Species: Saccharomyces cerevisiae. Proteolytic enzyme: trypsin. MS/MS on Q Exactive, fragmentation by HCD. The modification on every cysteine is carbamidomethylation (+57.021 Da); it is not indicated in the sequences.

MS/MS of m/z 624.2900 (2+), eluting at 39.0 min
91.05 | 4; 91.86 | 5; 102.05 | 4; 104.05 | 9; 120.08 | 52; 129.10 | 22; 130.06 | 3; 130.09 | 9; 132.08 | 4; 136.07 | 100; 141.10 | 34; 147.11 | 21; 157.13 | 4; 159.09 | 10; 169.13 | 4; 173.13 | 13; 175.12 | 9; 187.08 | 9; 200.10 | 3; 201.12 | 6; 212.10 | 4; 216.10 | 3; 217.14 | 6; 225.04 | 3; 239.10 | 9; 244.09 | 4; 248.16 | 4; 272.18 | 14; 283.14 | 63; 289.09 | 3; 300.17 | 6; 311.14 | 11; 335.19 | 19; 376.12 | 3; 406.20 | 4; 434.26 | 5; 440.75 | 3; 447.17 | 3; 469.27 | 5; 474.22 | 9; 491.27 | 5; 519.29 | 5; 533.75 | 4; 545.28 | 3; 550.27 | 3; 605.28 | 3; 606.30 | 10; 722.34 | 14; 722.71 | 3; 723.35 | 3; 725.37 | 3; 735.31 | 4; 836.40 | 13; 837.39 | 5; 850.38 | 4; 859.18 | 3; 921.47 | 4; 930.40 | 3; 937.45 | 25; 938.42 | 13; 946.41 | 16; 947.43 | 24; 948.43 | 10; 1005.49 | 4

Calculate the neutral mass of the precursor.
1246.565 Da, i.e. (m/z − 1.00728) × 2.

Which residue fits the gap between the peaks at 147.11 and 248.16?
The two peaks differ by 101.05; this matches threonine (T), residue mass 101.05.

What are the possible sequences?
YFTNCQVSTK (prob. 99%)

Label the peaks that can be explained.
immonium F 120.08, y1-H2O 129.10, y1-NH3 130.09, immonium Y 136.07, y1 147.11, int TN 216.10, y2 248.16, a2 283.14, int CQ 289.09, b2 311.14, y3 335.19, int TNC 376.12, y4 434.26, y9-H2O(2+) 533.75, y6 722.34, y7 836.40, y8 937.45

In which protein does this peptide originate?
Dynamin-like GTPase MGM1, mitochondrial (MGM1, P32266), residues 477 to 486.